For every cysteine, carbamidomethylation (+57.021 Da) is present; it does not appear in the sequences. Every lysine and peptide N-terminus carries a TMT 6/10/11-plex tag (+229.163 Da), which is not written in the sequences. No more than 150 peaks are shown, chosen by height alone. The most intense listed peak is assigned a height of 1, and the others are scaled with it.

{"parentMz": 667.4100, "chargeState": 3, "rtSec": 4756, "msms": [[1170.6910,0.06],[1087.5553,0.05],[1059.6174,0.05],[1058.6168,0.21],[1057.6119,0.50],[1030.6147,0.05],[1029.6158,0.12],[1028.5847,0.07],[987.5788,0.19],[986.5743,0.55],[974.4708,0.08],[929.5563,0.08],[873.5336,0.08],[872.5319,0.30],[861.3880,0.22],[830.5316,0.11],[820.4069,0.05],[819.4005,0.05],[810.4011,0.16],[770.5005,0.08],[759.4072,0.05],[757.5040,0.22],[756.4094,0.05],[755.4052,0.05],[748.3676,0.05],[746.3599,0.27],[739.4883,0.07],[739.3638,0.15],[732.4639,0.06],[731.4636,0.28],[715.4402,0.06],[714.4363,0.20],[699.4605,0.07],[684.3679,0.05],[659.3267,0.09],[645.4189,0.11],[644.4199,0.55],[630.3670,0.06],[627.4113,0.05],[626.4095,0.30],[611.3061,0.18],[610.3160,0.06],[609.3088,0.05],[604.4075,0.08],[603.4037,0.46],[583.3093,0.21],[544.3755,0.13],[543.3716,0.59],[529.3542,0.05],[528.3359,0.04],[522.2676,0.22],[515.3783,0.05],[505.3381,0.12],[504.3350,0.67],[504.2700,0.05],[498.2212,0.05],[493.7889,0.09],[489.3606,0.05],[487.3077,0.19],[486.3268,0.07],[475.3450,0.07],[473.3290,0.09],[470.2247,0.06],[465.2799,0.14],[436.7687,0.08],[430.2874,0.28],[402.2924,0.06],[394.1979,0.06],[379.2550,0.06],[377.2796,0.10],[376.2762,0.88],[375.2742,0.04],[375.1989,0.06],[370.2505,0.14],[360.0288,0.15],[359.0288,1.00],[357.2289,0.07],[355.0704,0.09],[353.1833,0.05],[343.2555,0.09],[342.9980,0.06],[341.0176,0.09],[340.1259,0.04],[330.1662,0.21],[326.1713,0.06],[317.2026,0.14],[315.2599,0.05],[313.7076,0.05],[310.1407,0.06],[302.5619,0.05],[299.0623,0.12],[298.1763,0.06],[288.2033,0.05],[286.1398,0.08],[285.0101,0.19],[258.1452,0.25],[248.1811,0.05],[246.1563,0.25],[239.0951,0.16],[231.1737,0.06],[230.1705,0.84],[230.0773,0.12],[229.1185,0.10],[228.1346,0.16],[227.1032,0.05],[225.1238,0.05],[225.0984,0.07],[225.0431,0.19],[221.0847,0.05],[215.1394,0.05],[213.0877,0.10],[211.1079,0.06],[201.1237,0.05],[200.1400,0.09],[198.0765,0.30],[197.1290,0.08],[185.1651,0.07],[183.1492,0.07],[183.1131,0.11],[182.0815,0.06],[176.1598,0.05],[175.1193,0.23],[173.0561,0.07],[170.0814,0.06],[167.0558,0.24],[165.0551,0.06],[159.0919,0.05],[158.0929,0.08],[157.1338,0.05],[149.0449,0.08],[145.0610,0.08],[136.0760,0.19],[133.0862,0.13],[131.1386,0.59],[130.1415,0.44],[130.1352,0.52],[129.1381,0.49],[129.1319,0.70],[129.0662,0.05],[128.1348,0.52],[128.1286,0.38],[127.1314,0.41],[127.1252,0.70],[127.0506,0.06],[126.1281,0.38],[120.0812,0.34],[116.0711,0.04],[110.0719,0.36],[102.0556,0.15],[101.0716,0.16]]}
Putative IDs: {"SIITLDGGALVQVQK": "99%"}
Chemical formula: C84[13C]8H160N20[15N]2O26 | Theoretical neutral mass: 1999.2083 Da | Matched intensity: 58% | Backbone bonds with an ion: 14 of 14 | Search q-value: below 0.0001 | Observed mass: 1999.208 Da | Residues the ladder does not order: none
Fragment matches:
101.0716 → immonium Q
126.1281 → tag reporter
127.1252 → tag reporter
127.1314 → tag reporter
128.1286 → tag reporter
128.1348 → tag reporter
129.1319 → tag reporter
129.1381 → tag reporter
130.1352 → tag reporter
130.1415 → tag reporter
131.1386 → tag reporter
230.0773 → int. DGG
230.1705 → intact tag
231.1737 → intact tag iso1
286.1398 → int. LDG
317.2026 → b(1)
330.1662 → int. TLD
376.2762 → y(1)
377.2796 → y(1) iso1
402.2924 → a(2)
430.2874 → b(2)
486.3268 → y(2)-H2O
487.3077 → y(2)-NH3
504.3350 → y(2)
505.3381 → y(2) iso1
515.3783 → a(3)
543.3716 → b(3)
544.3755 → b(3) iso1
603.4037 → y(3)
604.4075 → y(3) iso1
626.4095 → b(4)-H2O
627.4113 → b(4)-H2O iso1
644.4199 → b(4)
645.4189 → b(4) iso1
714.4363 → y(4)-NH3
715.4402 → y(4)-NH3 iso1
731.4636 → y(4)
732.4639 → y(4) iso1
739.4883 → b(5)-H2O
757.5040 → b(5)
830.5316 → y(5)
872.5319 → b(6)
873.5336 → b(6) iso1
929.5563 → b(7)
986.5743 → b(8)
987.5788 → b(8) iso1
1029.6158 → a(9)
1030.6147 → a(9) iso1
1057.6119 → b(9)
1058.6168 → b(9) iso1
1059.6174 → b(9) iso2
1170.6910 → b(10)

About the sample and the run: The sample originates from Mus musculus. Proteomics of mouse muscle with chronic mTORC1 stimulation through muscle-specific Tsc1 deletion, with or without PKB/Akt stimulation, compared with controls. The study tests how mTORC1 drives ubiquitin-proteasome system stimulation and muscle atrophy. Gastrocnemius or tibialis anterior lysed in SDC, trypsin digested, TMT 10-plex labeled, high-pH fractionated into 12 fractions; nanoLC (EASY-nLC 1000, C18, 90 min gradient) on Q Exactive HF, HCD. Recorded for this sample: material: skeletal muscle. Proteins were proteolysed with trypsin. The instrument in this experiment was Q Exactive HF.